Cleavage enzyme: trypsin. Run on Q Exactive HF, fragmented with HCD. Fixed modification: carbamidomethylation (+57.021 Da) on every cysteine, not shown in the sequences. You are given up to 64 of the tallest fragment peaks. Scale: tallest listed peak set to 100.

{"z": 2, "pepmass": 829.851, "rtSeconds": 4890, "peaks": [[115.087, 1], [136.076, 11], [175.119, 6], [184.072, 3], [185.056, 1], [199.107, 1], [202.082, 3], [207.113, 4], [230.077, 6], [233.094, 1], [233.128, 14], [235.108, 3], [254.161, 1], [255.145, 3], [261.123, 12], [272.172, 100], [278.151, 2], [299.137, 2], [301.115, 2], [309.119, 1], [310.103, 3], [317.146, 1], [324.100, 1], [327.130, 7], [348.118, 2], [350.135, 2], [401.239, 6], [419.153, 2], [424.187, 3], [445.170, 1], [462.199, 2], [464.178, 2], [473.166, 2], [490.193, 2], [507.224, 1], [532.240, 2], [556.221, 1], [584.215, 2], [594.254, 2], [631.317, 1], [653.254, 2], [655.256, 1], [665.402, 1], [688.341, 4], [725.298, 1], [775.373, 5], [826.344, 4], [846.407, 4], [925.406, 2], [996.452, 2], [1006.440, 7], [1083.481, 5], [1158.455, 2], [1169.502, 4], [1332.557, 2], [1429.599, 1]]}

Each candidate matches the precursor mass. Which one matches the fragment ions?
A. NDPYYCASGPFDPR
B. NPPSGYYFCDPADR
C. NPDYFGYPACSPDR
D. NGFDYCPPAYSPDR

Candidate A.

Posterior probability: 0.99
Matched peaks: 136.076 is immonium Y, 175.119 is y1, 202.082 is a2, 230.077 is b2, 233.128 is int PY-28, 254.161 is y2-18, 255.145 is y2-17, 261.123 is int PY, 272.172 is y2, 299.137 is a3, 309.119 is b3-18, 310.103 is b3-17, 324.100 is int YC, 327.130 is b3, 424.187 is int PYY, 462.199 is a4, 473.166 is b4-17, 490.193 is b4, 584.215 is int PYYC, 631.317 is y5, 653.254 is b5, 655.256 is int PYYCA, 688.341 is y6, 775.373 is y7, 846.407 is y8, 1006.440 is y9, 1169.502 is y10, 1332.557 is y11